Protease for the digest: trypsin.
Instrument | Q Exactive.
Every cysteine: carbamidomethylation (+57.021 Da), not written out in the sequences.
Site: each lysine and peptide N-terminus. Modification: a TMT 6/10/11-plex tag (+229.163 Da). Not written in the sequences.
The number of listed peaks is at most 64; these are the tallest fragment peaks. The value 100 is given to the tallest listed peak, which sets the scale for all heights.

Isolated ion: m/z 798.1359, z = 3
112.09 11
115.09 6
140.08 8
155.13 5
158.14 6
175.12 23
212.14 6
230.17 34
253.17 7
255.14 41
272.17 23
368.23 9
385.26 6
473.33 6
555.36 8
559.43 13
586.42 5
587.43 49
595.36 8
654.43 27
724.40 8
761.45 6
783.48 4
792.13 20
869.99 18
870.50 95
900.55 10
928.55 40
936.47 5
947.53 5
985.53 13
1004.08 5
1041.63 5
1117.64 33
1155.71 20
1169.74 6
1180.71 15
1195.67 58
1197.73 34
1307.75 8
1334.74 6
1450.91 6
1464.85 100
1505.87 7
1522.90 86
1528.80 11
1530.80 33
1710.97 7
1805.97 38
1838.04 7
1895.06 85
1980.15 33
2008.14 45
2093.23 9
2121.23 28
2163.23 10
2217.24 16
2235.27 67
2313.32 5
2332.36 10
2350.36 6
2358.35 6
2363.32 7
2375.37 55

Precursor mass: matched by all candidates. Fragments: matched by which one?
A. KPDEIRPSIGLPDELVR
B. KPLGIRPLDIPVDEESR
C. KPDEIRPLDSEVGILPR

C fits best. b and y ions with a match: 8 for A, 3 for B and 21 for C.

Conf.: 99%
Marked peaks: R-17 immonium = 112.09, y1 = 175.12, intact tag = 230.17, y2-17 = 255.14, y2 = 272.17, y3-17 = 368.23, y3 = 385.26, y5 = 555.36, a1 = 559.43, b1 = 587.43, y6 = 654.43, y7 = 783.48, p-18^3+ = 792.13, b11^2+ = 869.99, y8 = 870.50, a4 = 900.55, b4 = 928.55, y9 = 985.53, b5 = 1041.63, a6 = 1169.74, b6-17 = 1180.71, y11 = 1195.67, b6 = 1197.73, y12-17 = 1334.74, y13 = 1464.85, b9-17 = 1505.87, b9 = 1522.90, y16 = 1805.97, b12 = 1838.04, b13 = 1895.06, a14 = 1980.15, b14 = 2008.14, a15 = 2093.23, b15 = 2121.23